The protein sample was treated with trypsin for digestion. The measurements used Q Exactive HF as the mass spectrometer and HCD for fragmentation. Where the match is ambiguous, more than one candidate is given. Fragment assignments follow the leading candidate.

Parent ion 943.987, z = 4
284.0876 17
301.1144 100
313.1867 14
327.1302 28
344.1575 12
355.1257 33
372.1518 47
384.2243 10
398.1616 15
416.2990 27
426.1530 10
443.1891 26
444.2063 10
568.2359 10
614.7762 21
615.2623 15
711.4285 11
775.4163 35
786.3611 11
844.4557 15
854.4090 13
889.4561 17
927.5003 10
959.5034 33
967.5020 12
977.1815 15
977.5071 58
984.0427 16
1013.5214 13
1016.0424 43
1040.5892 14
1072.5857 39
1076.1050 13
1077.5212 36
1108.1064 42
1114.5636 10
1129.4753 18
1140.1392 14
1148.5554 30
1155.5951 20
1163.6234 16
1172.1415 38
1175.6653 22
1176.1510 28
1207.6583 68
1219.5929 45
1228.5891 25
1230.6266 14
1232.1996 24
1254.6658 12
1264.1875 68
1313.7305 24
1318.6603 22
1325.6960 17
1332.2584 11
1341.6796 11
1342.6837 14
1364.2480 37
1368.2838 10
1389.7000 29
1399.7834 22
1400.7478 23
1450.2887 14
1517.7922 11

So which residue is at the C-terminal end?
Arginine (R)

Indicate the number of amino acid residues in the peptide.
38 residues in total.

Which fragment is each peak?
- 416.2990: y3 +LKR
- 775.4163: y6 +PM[+15.9949]D
- 889.4561: y7 +N
- 1077.5212: y9 +GM
- 1148.5554: y10 +A
- 1219.5929: y11 +A
- 1318.6603: y12 +V
- 1389.7000: y13 +A
- 1517.7922: y14 +K
- 844.4557: y16^2 +GL
- 959.5034: y18^2 +TE
- 1016.0424: y19^2 +I
- 1072.5857: y20^2 +I
- 1108.1064: y21^2 +A
- 1172.1415: y22^2 +Q
- 1207.6583: y23^2 +A
- 1264.1875: y24^2 +L
- 1313.7305: y25^2 +V
- 1364.2480: y26^2 +T
- 1399.7834: y27^2 +A
- 1450.2887: y28^2 +T
- 301.1144: b3 +AND
- 372.1518: b4 +A
- 443.1891: b5 +A
- 1013.5214: y9-CH4SO
- 1155.5951: y11-CH4SO
- 1254.6658: y12-CH4SO
- 1325.6960: y13-CH4SO
- 927.5003: y18-CH4SO^2
- 984.0427: y19-CH4SO^2
- 1040.5892: y20-CH4SO^2
- 1076.1050: y21-CH4SO^2
- 1140.1392: y22-CH4SO^2
- 1163.6234: y22-NH3^2
- 1232.1996: y24-CH4SO^2
- 1332.2584: y26-CH4SO^2
- 284.0876: b3-NH3
- 355.1257: b4-NH3
- 1129.4753: b13-H2O
- 344.1575: a4
- 313.1867: int LAQ
- 384.2243: int LAQA

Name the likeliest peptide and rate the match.
ANDAAGDGTTTATVLAQAIITEGLKAVAAGMNPM[+15.9949]DLKR
Reliability: 98%

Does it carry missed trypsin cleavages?
Uncut after K25 and K37; total 2.